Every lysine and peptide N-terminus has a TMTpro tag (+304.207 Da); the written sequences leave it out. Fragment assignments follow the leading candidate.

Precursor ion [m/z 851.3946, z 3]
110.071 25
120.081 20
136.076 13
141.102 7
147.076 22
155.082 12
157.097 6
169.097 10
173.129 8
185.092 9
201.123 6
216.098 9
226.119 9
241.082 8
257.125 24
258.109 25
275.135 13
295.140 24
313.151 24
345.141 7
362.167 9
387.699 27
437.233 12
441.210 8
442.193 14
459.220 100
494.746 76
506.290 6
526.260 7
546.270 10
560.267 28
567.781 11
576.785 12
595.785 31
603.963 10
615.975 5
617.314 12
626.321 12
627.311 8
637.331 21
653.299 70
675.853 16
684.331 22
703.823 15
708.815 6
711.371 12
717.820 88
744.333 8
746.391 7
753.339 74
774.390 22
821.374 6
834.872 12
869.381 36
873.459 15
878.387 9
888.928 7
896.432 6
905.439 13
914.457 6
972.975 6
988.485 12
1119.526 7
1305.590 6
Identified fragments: {"y1": 147.076, "y2": 275.135, "y3": 362.167, "y4": 459.220, "y6": 627.311, "y7": 684.331, "b2": 506.290, "b3": 637.331, "b4": 774.390, "b4^2": 387.699, "b5": 873.459, "b5^2": 437.233, "b6": 988.485, "b6^2": 494.746, "b7": 1119.526, "b7^2": 560.267, "b8^2": 595.785, "b9": 1305.590, "b9^2": 653.299, "b10^2": 717.820, "b11^2": 753.339, "b12^2": 834.872, "b13^2": 878.387, "y2-H2O": 257.125, "y2-NH3": 258.109, "y3-NH3": 345.141, "y4-H2O": 441.210, "y4-NH3": 442.193, "b10-H2O^2": 708.815, "b11-H2O^2": 744.333, "b13-H2O^2": 869.381, "a4": 746.391, "int. PA-CO": 141.102, "int. GP": 155.082, "int. PS-CO": 157.097, "int. PA": 169.097, "int. SI-CO": 173.129, "int. PS": 185.092, "int. SI": 201.123, "int. SQ": 216.098, "int. GPA": 226.119, "int. PSQ-H2O": 295.140, "int. PSQ": 313.151, "imm. H": 110.071, "imm. Y": 136.076}
Peptide candidates:
  NSMHVDMADEAYSIGPAPSQQ (99%)
Modified residues: only the fixed ones
Elemental formula: C101[13C]7H167N27[15N]2O38S2
Calculated monoisotopic mass: 2551.1644 Da
Explained intensity: 84%
Cleavages seen: 18 of 20
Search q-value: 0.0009
Source protein: Methylcrotonoyl-CoA carboxylase subunit alpha, mitochondrial (Mccc1, Q99MR8)
Position in protein: 81-101
Neutral mass: 2551.162 Da

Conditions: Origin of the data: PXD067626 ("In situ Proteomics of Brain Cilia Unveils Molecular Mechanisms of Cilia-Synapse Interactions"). Species: Mus musculus. Sample conditions: extract: streptavidin-enriched biotinylated proteins; fraction: fraction 3. Protein digestion was performed with trypsin. Which fragmentation method? HCD.